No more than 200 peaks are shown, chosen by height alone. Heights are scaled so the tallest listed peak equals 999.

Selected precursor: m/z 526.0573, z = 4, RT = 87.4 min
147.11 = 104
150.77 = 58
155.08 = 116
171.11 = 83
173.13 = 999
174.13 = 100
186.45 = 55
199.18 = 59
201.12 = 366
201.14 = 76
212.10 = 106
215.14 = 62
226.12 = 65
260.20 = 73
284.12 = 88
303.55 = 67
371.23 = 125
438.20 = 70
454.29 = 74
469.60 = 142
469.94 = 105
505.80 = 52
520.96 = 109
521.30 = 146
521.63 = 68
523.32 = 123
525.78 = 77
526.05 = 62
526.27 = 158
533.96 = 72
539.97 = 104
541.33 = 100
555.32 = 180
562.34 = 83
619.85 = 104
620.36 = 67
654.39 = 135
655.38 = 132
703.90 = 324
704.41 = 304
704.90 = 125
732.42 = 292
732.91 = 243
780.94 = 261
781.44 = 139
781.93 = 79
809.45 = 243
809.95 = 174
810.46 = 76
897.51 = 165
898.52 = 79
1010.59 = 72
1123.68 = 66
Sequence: TVLGIGPGPADLIDKVTGHLK
Chance of being right: 99%
Other possibilities: none close
Modifications: none; Chemical formula: C95H161N25O28; Monoisotopic mass: 2100.1943 Da; Precursor mass error: +2.8 ppm; Backbone bonds with an ion: 15 of 20; Measured neutral mass: 2100.200 Da
Fragment ions:
147.11	y1
155.08	internal GP
171.11	internal LG
173.13	a2
174.13	a2 M+1
201.12	b2
212.10	internal GPG
226.12	internal GPA
260.20	y2
284.12	internal PAD
371.23	b4
438.20	internal PGPAD
469.60	y13+++
469.94	y13+++ M+1
505.80	y9++
520.96	y15+++
521.30	y15+++ M+1
521.63	y15+++ M+2
523.32	b6-H2O
539.97	y16+++
541.33	b6
555.32	y5
562.34	y10++
619.85	y11++
620.36	y11++ M+1
654.39	y6
655.38	y12++
703.90	y13++
732.42	y14++
780.94	y15++
781.44	y15++ M+1
809.45	y16++
809.95	y16++ M+1
897.51	y8
898.52	y8 M+1
1010.59	y9
1123.68	y10

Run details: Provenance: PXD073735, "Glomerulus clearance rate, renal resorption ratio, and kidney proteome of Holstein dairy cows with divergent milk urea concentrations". Sampled organism(s): Bos taurus. The proteins had been digested by trypsin. Instrument = Q Exactive HF.